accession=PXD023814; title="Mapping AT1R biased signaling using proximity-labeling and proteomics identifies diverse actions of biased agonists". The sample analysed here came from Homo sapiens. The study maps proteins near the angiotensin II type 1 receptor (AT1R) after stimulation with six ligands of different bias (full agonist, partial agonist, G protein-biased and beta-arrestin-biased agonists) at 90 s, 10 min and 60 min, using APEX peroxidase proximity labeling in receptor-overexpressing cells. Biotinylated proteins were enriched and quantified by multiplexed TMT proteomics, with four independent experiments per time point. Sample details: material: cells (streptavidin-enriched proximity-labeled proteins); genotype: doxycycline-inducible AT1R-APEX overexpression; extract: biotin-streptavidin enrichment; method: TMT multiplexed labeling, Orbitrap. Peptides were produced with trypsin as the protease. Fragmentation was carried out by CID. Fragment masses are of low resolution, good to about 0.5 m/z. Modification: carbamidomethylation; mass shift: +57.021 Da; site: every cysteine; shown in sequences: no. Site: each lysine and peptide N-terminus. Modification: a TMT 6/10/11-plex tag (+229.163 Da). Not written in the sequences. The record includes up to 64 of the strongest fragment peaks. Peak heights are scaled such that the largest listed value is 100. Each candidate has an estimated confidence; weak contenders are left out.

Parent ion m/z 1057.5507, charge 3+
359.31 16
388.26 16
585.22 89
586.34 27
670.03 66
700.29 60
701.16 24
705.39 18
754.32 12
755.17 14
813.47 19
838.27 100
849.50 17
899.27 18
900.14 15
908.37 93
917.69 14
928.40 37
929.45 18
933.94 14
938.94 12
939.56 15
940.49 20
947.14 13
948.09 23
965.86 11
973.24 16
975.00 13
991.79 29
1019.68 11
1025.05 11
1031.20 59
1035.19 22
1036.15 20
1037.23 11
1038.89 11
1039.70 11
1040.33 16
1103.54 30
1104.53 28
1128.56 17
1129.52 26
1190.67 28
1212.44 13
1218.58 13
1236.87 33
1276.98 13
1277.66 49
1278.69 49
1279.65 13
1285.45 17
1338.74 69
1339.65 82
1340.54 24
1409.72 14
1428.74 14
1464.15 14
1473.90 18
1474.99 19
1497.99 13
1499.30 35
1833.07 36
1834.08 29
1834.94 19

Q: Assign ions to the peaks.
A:
| m/z | ion |
|---|---|
| 359.31 | y3 |
| 388.26 | b2 |
| 585.22 | y5 |
| 586.34 | y5 isotope |
| 670.03 | y12 2+ |
| 700.29 | y6 |
| 701.16 | y6 isotope |
| 705.39 | y13 2+ |
| 813.47 | y7 |
| 838.27 | b15 2+ |
| 849.50 | y16 2+ |
| 899.27 | y17 2+ |
| 928.40 | y8 |
| 929.45 | y8 isotope |
| 940.49 | b8 |
| 965.86 | b18 2+ |
| 1103.54 | b9 |
| 1128.56 | y10 |
| 1190.67 | b10 |
| 1277.66 | b11 |
| 1278.69 | b11 isotope |
| 1338.74 | y12 |
| 1409.72 | y13 |
| 1473.90 | b13 |
| 1474.99 | b13 isotope |
| 1833.07 | b17 |
| 1834.08 | b17 isotope |

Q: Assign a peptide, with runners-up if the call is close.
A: SAPPASSLYSSPVNSSAPLAEDIDPELAR, probability 99%

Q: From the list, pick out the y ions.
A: y3, y5, y6, y7, y8, y10, y12, y13, y16 and y17.